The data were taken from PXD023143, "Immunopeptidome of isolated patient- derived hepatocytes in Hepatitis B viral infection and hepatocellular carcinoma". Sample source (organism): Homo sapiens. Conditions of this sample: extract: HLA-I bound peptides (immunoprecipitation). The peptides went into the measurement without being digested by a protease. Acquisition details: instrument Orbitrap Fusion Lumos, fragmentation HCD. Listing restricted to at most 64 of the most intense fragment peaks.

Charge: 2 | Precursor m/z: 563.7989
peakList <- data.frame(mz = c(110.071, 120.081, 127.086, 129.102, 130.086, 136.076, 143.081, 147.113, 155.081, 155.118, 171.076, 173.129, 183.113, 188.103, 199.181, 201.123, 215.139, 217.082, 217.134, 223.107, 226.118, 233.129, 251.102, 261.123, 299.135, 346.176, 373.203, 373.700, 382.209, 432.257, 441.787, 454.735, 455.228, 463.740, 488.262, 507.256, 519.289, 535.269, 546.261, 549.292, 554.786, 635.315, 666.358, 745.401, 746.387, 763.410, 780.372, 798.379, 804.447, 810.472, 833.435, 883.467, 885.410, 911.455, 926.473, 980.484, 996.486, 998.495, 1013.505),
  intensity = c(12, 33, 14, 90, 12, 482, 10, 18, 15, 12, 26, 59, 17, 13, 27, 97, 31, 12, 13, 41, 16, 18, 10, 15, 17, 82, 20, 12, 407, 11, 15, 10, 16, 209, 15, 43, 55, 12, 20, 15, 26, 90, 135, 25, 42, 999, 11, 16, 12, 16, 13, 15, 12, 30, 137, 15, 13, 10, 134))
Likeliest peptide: LSYPFSREK - 0.99
Mods: none; Chemical formula: C52H79N13O15; Monoisotopic mass: 1125.5819 Da; Mass error: +1.2 ppm; Matched intensity: 86%; Bonds covered: 7 of 8
Explained peaks:
120.081  immonium F
129.102  y1-H2O+
130.086  y1-NH3+
136.076  immonium Y
147.113  y1+
173.129  a2+
183.113  b2-H2O+
201.123  b2+
223.107  internal SY-CO
233.129  internal YP-CO
251.102  internal SY
261.123  internal YP
346.176  b3-H2O+
373.203  y6-H2O++
373.700  y6-NH3++
382.209  y6++
432.257  y3+
454.735  y7-H2O++
455.228  y7-NH3++
463.740  y7++
488.262  internal PFSR
507.256  y8++
519.289  y4+
666.358  y5+
745.401  y6-H2O+
746.387  y6-NH3+
763.410  y6+
833.435  b7-H2O+
926.473  y7+
980.484  b8+
996.486  y8-NH3+
1013.505  y8+